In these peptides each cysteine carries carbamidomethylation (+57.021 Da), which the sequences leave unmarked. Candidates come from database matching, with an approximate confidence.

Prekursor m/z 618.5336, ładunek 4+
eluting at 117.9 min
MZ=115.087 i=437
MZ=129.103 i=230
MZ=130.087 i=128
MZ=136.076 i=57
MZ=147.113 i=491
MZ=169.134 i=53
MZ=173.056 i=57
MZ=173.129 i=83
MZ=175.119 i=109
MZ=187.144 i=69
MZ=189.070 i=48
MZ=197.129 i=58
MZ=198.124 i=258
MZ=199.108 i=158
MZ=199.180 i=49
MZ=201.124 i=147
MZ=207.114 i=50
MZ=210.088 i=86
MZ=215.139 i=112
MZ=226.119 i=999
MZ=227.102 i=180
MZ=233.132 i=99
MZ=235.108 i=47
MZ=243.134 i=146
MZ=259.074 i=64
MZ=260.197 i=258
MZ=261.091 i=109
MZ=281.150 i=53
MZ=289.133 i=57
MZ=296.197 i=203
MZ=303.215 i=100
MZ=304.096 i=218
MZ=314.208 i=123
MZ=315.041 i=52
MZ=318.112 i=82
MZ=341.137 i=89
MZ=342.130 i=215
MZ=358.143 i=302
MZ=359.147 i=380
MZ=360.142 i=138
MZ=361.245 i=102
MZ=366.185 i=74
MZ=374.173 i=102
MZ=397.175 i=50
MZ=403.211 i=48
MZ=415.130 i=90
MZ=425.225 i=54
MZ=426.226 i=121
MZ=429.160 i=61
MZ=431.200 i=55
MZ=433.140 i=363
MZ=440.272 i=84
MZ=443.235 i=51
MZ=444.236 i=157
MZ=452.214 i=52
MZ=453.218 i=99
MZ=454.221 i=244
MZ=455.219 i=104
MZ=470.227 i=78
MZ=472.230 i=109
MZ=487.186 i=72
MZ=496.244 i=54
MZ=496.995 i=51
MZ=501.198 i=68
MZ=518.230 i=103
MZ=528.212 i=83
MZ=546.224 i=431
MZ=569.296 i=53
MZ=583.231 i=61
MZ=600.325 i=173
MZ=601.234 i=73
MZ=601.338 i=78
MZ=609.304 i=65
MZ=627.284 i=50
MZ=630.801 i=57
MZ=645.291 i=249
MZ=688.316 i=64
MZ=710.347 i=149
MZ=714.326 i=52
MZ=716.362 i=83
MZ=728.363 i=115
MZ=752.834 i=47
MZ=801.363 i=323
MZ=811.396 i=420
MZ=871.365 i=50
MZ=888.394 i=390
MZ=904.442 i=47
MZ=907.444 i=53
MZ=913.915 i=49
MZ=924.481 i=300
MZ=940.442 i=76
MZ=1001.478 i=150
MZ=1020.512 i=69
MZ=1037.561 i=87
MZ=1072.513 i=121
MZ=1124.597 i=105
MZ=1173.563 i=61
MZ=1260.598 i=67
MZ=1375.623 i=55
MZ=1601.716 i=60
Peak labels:
- 129.103: y1-H2O
- 130.087: y1-NH3
- 147.113: y1
- 173.056: b2
- 303.215: y2
- 304.096: b3
- 318.112: int. GME
- 342.130: int. PED
- 374.173: int. MEL
- 415.130: b4-H2O
- 429.160: int. PEDS
- 433.140: b4
- 440.272: y3
- 452.214: int. PQPE
- 518.230: a5
- 528.212: b5-H2O
- 546.224: b5
- 627.284: b6-H2O
- 630.801: y10^2
- 645.291: b6
- 688.316: y11^2
- 728.363: y5
- 752.834: y12^2
- 801.363: y13^2
- 871.365: y6-NH3
- 888.394: y6
- 913.915: y15^2
- 1001.478: y7
- 1072.513: y8
- 1173.563: y9
- 1260.598: y10
- 1375.623: y11
- 1601.716: y13
Peptide call: DGMELVPQPEDSTAICQCHRK
Estimated probability: 99%
PTMs: only the fixed ones
Molecular formula: C100H163N31O36S3
Matched intensity: 36%
Backbone bonds with an ion: 17 of 20
From protein: Protein O-glucosyltransferase 3 (POGLUT3, Q7Z4H8)
Position in protein: 480-500
Neutral mass: 2470.105 Da
Order not shown by the fragments: D1-G2, P7-Q8, Q17-C18
Apparently also in the isolation window: ISILTTYNGQK/2 at m/z 619.34, with b2 201.124, b3 314.208, y5 609.304, y6 710.347, y7 811.396, y8 924.481, y9 1037.561, y10 1124.597

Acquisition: Biological source: Homo sapiens. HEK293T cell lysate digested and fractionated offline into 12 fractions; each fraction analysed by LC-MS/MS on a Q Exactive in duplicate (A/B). Recorded for this sample: strain: HEK293T; material: cells; method: Q Exactive, data-dependent MS/MS. Digestion: trypsin. Fragmentation technique: HCD.